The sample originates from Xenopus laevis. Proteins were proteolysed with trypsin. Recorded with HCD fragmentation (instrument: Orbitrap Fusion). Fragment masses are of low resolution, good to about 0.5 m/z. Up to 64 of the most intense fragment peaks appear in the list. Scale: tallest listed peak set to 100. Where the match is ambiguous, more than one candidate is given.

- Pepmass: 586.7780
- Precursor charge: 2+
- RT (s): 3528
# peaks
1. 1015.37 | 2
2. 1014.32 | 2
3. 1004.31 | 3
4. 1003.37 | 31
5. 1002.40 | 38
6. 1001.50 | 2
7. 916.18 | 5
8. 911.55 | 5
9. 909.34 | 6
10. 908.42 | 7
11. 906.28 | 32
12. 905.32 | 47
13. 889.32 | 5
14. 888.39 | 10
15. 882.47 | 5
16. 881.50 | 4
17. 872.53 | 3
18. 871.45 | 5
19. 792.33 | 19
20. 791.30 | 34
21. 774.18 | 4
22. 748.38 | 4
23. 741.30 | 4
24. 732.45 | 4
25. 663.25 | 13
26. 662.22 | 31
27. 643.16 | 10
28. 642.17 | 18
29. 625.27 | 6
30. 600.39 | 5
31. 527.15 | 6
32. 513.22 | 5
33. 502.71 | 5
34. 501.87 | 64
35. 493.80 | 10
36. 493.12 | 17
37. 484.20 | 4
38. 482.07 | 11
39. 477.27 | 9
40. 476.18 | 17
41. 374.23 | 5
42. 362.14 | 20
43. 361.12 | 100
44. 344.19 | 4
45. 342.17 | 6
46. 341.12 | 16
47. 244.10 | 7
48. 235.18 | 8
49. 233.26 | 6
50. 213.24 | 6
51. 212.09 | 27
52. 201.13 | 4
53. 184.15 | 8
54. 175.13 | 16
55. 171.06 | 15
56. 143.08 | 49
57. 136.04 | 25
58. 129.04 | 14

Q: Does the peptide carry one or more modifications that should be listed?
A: No, there is none to report.

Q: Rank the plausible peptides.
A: GLPNEWDWR
Certainty: 0.99
Other possibilities: none close

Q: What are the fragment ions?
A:
y2	361.12
y7++	501.87
a2	143.08
y6	905.32
y7	1002.40
y5	791.30
y6 iso1	906.28
y4	662.22
y2 iso1	362.14
y5 iso1	792.33
y3	476.18
y1	175.13
b2	171.06
y4 iso1	663.25
y6-NH3	888.39
y6-NH3 iso1	889.32
y5-NH3	774.18
y2-NH3	344.19